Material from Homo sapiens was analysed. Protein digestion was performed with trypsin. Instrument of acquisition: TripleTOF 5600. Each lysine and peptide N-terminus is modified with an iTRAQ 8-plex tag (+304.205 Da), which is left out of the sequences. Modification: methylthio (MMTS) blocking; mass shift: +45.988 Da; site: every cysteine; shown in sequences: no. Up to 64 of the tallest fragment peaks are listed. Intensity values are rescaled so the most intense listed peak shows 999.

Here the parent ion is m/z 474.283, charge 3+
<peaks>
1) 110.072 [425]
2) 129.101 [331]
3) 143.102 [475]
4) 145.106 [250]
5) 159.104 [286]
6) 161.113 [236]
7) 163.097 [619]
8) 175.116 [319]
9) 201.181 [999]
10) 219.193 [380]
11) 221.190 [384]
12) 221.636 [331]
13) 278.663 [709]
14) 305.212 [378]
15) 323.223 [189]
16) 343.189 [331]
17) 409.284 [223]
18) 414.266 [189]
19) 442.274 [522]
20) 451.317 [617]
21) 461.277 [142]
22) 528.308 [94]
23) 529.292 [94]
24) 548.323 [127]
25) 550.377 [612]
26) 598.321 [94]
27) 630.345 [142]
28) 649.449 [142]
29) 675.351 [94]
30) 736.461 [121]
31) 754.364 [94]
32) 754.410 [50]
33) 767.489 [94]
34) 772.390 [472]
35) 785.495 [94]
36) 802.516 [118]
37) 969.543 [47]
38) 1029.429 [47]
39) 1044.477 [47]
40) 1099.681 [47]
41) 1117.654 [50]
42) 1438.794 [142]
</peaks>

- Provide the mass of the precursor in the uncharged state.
  1419.827 Da = 3 × (m/z − 1.00728).

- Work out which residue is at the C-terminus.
  K, lysine.

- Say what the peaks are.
  451.317 -> y1 +K, 550.377 -> y2 +V, 649.449 -> y3 +V, 442.274 -> b1 +H, 221.636 -> b1^2, 278.663 -> b2^2 +N, 343.189 -> b3^2 +E, 772.390 -> b4 +S, 754.364 -> b4-H2O, 110.072 -> imm(H), 305.212 -> tag ion

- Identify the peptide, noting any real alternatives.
  1) HNESVVK (0.99)

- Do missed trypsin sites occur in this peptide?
  No missed cleavages.

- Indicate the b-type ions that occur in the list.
  b1, b2, b3 and b4.